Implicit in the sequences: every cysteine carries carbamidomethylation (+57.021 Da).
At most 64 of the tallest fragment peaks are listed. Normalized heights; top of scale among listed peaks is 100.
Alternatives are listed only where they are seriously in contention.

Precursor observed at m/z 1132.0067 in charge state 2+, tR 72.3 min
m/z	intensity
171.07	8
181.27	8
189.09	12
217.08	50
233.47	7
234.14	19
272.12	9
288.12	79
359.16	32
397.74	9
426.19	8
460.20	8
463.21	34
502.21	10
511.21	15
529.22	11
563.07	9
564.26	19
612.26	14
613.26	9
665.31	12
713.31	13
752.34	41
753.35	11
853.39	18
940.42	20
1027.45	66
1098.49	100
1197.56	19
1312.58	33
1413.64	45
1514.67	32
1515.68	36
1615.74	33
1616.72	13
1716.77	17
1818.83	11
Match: SEAASTTTTTDVASSTSTTGGDSK
Assignment confidence: 0.99
Also possible: none
PTMs: none
Precursor error: +0.2 ppm
Explained intensity: 83%
Bonds covered: 18 of 23
Neutral mass: 2261.999 Da
Residues the ladder does not order: S1-E2, S5-T6, G20-D22, S23-K24
Matched peaks:
234.14,y2
463.21,y5
564.26,y6
665.31,y7
752.34,y8
853.39,y9
940.42,y10
1027.45,y11
1098.49,y12
1197.56,y13
1312.58,y14
1413.64,y15
1514.67,y16
1615.74,y17
1716.77,y18
217.08,b2
288.12,b3
359.16,b4
529.22,b6-H2O
189.09,a2
272.12,internal EAA
1515.68,y16 isotope

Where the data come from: The material is from Trichoplax sp. H2. The sample: material: whole animals. The digesting enzyme was trypsin. Fragment spectra were generated by HCD and measured on Q Exactive.